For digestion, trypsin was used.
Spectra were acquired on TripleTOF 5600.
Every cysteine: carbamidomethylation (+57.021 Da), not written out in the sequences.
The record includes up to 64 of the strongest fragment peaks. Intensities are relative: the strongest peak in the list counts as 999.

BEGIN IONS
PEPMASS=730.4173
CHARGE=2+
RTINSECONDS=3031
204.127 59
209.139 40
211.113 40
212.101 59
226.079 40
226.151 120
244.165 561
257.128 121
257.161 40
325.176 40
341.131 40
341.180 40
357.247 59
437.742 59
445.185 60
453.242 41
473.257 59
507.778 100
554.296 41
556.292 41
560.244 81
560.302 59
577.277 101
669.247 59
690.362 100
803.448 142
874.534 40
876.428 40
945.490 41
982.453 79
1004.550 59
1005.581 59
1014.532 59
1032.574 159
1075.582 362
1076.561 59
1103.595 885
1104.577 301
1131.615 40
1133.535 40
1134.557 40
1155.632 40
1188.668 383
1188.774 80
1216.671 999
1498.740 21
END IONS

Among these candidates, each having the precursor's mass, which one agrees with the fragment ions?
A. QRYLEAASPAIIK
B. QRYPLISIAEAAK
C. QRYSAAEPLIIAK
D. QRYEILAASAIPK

Answer: D (QRYEILAASAIPK). Count the b and y ions that match: 1 for A, 0 for B, 0 for C and 9 for D.

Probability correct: 99%
Marked peaks: y(2) 244.165 | y(3) 357.247 | b(4) 577.277 | b(5) 690.362 | b(6) 803.448 | b(7)²⁺ 437.742 | b(8)²⁺ 473.257 | b(10) 1103.595 | b(11) 1216.671 | b(4)-NH3 560.244 | b(9)-H2O 1014.532 | b(9)-H2O²⁺ 507.778